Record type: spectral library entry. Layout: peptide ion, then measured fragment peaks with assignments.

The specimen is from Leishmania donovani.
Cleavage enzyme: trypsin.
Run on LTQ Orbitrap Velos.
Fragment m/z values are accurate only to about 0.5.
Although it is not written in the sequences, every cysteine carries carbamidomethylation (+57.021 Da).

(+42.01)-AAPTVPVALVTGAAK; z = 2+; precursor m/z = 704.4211
252.1	46
270.2	18
280.1	53
298.0	15
304.1	16
326.1	35
346.2	18 y4
365.2	164 b4-H2O
373.2	22
383.2	36 b4
414.3	27
417.2	13
436.3	14
439.4	24
447.3	21 y5
463.4	29
464.2	406 b5-H2O or y10++
465.1	23
482.2	101 b5
502.3	18
505.3	22
543.5	13
546.4	35 y6
555.4	18
561.3	15
564.4	23
603.4	28 y13-H2O++
608.4	14
612.3	80 y13++
618.6	23
619.4	13
631.3	36
633.3	14
635.3	24
647.9	14
659.5	27 y7
661.4	13
668.2	46
676.3	14
730.5	32 y8
749.4	29 b8
783.4	25
793.4	57
805.7	14
809.9	16
837.5	37
862.5	18 b9
865.5	30
885.4	17
893.7	20
896.4	13
926.5	999 y10
927.5	27 y10 isotope
940.4	35
949.9	19
950.5	37
1023.3	19
1024.5	34
1050.6	29
1062.0	18
1062.7	15 b11
1136.7	16
1147.6	15
1261.7	14 b14
Posterior probability: 99%

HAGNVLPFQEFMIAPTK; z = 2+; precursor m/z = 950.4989
335.2	23
342.1	31
345.2	70 y3
380.2	38 b4
390.1	44
410.4	42
416.3	80 y4
434.2	31
443.2	24
451.3	51 a5
455.3	41
471.4	23
479.2	96 b5
510.3	29
529.4	52 y5
547.2	32
554.3	25
558.4	36
564.4	61 a6
575.3	116 b6-NH3
592.3	312 b6
615.3	32
639.5	32
647.6	23
672.4	25 b7-NH3
739.1	24
764.4	32
800.4	35
807.4	43 y7
818.5	45
835.4	35
864.4	30
881.4	139
890.5	26
964.4	67 b9
982.3	30
983.6	37
988.5	24
1064.5	56 y9
1081.4	162
1093.6	23 b10
1164.7	30
1176.3	44
1211.5	38 y10
1228.5	71
1290.6	36 y11-H2O
1308.6	999 y11
1310.7	33
1330.7	25
1332.5	26
1354.6	36 b12-NH3
1371.6	68 b12
1421.7	335 y12
1428.8	24
1467.7	39 b13-NH3
1484.7	127 b13
1520.6	57
1521.8	59
1537.8	71 b14-H2O
1555.8	288 b14
1634.8	108 y14
1691.8	207 y15
1762.8	35 y16
1835.1	45
Posterior probability: 99%

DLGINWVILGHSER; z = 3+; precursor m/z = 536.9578
175.0	60 y1
183.1	110
184.1	57
187.2	40
195.1	45
201.0	999 a2
211.1	46 b2-H2O
212.1	96
221.1	37
229.0	507 b2
238.1	34
255.0	90
266.1	87
268.1	47 b3-H2O
272.2	41
280.9	190
281.9	145
286.0	295 b3
305.2	35
307.2	49
350.2	35
352.2	110
353.2	101
363.2	87
371.2	170 a4
380.3	80
381.2	141 b4-H2O
391.2	35 y3
399.2	135 b4
406.1	50 y7++
409.2	39
422.2	72
440.2	62
442.7	33
450.2	41
466.2	70
477.3	177
483.7	34
485.3	45
492.3	58
495.2	50 b5-H2O
496.2	71 b5-NH3
501.0	98
503.2	66
504.1	131
509.1	76
549.0	46
585.4	135 y5
602.5	34
606.0	160 y10++
624.3	48
633.5	90
691.0	953 y12++
691.9	90
698.3	89 y6
724.4	40
732.5	35
739.7	47
752.5	61
796.6	35
797.8	58
811.4	58 y7
814.9	33
911.6	48
Posterior probability: 99%